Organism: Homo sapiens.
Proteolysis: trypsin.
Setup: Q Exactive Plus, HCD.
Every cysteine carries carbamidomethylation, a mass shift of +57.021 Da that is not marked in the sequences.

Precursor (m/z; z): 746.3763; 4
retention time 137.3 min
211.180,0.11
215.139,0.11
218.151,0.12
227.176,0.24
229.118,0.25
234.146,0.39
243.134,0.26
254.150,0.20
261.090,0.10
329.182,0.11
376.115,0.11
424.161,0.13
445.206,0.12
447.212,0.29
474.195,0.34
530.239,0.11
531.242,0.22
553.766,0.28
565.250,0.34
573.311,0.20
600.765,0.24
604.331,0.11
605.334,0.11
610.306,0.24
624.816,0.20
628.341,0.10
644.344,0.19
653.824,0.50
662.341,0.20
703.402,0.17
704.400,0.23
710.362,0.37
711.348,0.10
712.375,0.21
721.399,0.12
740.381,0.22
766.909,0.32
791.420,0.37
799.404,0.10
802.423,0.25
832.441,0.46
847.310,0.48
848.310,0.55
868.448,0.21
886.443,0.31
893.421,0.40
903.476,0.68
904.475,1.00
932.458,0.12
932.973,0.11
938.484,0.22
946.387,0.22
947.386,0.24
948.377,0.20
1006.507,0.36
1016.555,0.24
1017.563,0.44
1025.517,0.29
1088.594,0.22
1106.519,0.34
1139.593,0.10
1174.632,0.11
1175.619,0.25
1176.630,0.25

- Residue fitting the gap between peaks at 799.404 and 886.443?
  The distance between the peaks is 87.039, which fits the residue mass of serine (S), 87.032.

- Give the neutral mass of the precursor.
  The expression (m/z − 1.00728) × 4 evaluates to 2981.476 Da.

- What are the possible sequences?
  KDM(+15.99)LFNQLIEMALLSLGYSHSSAAQAK, strong, 90%

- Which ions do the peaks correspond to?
  218.151 is y2, 329.182 is y3-NH3, 447.212 is b7²⁺, 553.766 is y11²⁺, 610.306 is y12²⁺, 624.816 is b10²⁺, 644.344 is y7-H2O, 653.824 is y13²⁺, 662.341 is y7, 710.362 is y14²⁺, 766.909 is y15²⁺, 799.404 is y8, 802.423 is y16²⁺, 886.443 is y9, 893.421 is b7, 932.458 is y18²⁺, 1006.507 is b8, 1106.519 is y11